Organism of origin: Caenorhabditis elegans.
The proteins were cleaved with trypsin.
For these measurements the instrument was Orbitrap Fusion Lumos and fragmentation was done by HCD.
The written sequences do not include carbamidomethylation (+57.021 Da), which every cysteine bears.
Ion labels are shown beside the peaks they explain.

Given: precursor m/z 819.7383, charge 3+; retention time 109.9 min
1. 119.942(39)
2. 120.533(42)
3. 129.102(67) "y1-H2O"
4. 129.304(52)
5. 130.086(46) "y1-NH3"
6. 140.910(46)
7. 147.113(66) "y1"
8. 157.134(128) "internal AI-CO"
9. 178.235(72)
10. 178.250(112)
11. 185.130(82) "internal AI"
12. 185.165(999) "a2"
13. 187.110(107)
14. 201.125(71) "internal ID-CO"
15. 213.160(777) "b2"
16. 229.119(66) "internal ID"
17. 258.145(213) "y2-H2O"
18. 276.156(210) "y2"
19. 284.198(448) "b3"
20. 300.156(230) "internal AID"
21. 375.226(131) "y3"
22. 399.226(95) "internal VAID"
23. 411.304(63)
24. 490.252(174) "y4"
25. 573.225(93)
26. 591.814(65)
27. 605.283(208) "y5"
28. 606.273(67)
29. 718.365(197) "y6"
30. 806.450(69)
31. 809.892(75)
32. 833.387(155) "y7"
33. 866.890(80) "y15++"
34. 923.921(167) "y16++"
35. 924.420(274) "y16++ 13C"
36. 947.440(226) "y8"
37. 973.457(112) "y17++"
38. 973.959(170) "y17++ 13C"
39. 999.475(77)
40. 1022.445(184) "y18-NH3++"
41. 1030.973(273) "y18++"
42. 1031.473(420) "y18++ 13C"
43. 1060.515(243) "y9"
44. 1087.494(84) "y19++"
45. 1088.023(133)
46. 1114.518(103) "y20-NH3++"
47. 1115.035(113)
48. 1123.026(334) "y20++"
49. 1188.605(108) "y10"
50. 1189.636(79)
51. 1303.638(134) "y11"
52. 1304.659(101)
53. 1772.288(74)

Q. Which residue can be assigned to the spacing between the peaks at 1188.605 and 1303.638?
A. Here the gap is 115.033, a match for aspartate (D) with its residue mass of 115.027.

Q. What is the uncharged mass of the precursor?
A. Taking the proton mass 1.00728 off the m/z and then multiplying by 3 gives 2456.193 Da.

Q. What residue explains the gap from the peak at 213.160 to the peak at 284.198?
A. With a residue mass of 71.037, alanine (A) matches the gap of 71.038.

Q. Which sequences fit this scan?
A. LVAIDVNDENADKLNDIDDVEK (99%)